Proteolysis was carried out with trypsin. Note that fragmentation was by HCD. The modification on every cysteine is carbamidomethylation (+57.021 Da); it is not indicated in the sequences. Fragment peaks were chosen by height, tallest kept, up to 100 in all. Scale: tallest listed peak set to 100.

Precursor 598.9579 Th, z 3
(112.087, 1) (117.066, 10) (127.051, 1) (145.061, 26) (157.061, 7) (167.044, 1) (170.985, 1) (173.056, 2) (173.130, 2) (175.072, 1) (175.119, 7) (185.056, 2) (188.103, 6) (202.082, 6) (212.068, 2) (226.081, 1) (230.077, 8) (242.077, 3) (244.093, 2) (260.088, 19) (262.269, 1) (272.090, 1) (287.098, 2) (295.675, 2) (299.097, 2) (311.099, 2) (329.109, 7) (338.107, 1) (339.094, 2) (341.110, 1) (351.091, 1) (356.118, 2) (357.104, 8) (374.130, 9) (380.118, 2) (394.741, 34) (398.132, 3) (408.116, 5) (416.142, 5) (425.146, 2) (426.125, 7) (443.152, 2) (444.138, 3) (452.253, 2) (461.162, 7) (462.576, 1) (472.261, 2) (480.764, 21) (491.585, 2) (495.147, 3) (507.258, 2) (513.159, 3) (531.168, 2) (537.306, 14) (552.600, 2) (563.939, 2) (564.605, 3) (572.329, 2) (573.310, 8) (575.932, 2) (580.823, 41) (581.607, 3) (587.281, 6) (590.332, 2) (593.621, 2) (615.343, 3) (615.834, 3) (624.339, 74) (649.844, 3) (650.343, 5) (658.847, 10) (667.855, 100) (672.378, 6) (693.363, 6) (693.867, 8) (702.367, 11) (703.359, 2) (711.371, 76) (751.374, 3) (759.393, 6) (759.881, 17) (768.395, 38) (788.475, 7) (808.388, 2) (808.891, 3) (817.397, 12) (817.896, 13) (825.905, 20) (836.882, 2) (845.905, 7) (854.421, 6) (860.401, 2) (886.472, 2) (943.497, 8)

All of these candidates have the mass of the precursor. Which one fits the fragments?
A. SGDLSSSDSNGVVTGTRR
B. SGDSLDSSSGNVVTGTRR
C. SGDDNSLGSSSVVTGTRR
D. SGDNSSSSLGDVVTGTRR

Chosen: D (SGDNSSSSLGDVVTGTRR).

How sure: 99%
Explained peaks:
667.855	y13++
711.371	y14++
624.339	y12++
580.823	y11++
768.395	y15++
394.741	y7++
145.061	b2
480.764	y9++
825.905	y16++
260.088	b3
759.881	y15-NH3++
537.306	y10++
817.896	y16-NH3++ iso1
817.397	y16-NH3++
702.367	y14-H2O++
658.847	y13-H2O++
117.066	a2
374.130	b4
943.497	y9-NH3
230.077	internal DN
357.104	b4-NH3
573.310	y5-NH3
157.061	internal SS-H2O
175.119	y1
788.475	y7
461.162	b5
845.905	y17-NH3++
672.378	y6-NH3
854.421	y17++
202.082	internal NS
759.393	y15-H2O++
444.138	b5-NH3
242.077	b3-H2O
590.332	y5
287.098	internal GDN
572.329	y5-H2O
886.472	y8-NH3
452.253	y8++
356.118	b4-H2O
531.168	b6-NH3
472.261	y4-NH3
443.152	b5-H2O
295.675	y5++
173.056	internal GD
175.072	internal SS
112.087	imm. R-NH3
127.051	b2-H2O